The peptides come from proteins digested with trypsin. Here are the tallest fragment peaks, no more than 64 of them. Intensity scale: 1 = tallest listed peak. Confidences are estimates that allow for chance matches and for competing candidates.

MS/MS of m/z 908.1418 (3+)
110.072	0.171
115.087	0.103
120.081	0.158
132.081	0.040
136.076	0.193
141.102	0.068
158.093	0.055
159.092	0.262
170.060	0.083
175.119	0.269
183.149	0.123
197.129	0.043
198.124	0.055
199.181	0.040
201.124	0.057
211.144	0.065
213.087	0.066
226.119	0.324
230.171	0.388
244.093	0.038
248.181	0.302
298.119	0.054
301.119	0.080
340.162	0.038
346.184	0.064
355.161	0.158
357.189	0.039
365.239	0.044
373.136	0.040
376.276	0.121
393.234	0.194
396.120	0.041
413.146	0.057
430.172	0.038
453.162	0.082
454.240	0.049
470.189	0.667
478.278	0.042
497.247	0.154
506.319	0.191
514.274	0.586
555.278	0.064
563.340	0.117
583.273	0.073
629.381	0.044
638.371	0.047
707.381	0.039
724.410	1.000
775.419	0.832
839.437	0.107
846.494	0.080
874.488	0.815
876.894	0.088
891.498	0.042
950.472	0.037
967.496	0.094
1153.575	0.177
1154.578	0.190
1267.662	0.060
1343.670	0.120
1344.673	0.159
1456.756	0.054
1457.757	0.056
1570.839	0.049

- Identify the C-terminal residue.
  R = arginine.

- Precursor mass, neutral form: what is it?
  The expression (m/z − 1.00728) × 3 evaluates to 2721.404 Da.

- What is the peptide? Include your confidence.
  (tmt)-YIGPDVPQEDLIWQDPIPAGNR
Est. probability: 99%
Other candidates: none in contention

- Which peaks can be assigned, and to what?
  y1 (175.119), y3 (346.184), y5 (514.274), y7 (724.410), y8 (839.437), y9 (967.496), y10 (1153.575), b1 (393.234), b2 (506.319), b3 (563.340), b5 (775.419), b6 (874.488), b10 (1343.670), b11 (1456.756), y1-NH3 (158.093), y5-NH3 (497.247), y7-NH3 (707.381), y9-NH3 (950.472), a1 (365.239), a6 (846.494), int PI-CO (183.149), int VP (197.129), int PQ-CO (198.124), int PI (211.144), int PD (213.087), int PQ (226.119), int QD (244.093), int PAGN (340.162), int PQE (355.161), int QED (373.136), int WQD (430.172), int PQED (470.189), int PQEDL (583.273), imm(Y) (136.076), imm(W) (159.092), whole tag (230.171), y10 isotope (1154.578), b10 isotope (1344.673), b11 isotope (1457.757)

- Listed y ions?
  y1, y3, y5, y7, y8, y9 and y10.